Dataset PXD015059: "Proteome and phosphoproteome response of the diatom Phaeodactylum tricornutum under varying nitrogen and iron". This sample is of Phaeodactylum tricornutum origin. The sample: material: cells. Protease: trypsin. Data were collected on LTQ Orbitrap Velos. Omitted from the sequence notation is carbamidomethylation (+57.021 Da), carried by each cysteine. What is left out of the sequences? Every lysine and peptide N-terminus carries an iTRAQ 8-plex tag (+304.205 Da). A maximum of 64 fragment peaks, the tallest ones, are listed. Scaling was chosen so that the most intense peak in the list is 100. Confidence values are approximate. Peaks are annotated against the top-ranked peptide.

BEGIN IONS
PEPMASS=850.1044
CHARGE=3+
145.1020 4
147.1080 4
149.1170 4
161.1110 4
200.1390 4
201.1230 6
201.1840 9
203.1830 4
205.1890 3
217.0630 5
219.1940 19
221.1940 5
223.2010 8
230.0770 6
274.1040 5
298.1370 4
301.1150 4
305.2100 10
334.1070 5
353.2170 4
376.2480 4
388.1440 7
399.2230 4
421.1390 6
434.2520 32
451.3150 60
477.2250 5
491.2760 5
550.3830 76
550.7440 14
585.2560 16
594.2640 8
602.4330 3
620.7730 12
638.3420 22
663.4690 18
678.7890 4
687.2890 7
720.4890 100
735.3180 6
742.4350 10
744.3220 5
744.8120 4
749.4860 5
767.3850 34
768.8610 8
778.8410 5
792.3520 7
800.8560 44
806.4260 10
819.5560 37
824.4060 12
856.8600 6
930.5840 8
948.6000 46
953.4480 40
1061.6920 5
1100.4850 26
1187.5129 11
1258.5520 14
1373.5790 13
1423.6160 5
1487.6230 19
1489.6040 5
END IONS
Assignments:
y1 451.3150
y2 550.3830
y3 663.4690
y4 720.4890
y5 819.5560
y6 948.6000
y7 1061.6920
b1 434.2520
b2 491.2760
b3 638.3420
b4 767.3850
b5 824.4060
b6 953.4480
b7 1100.4850
b8 1187.5129
b9 1258.5520
b10 1373.5790
b11 1487.6230
y6-H2O 930.5840
b11-CH4SO 1423.6160
int. DN 230.0770
int. SAD 274.1040
int. ADN 301.1150
int. GEM[+15.9949] 334.1070
int. SADN 388.1440
int. IEVG 399.2230
int. GEM[+15.9949]S 421.1390
intact tag 305.2100
Ranking:
  EGFEGEM[+15.9949]SADNIEVGIVK	99%
Modified residues: oxidation on M7
Molecular formula: C96[13C]14H178N26[15N]2O38S
Theoretical neutral mass: 2547.2988 Da
Precursor error: -2.9 ppm
Explained intensity: 70%
Backbone bonds with an ion: 17 of 17
Protein match: Proteasome alpha-type subunits domain-containing protein (PHATRDRAFT_49897, B7GC84)
Location: 198-215
Species: Phaeodactylum tricornutum
Neutral mass: 2547.291 Da
Residues the ladder does not order: none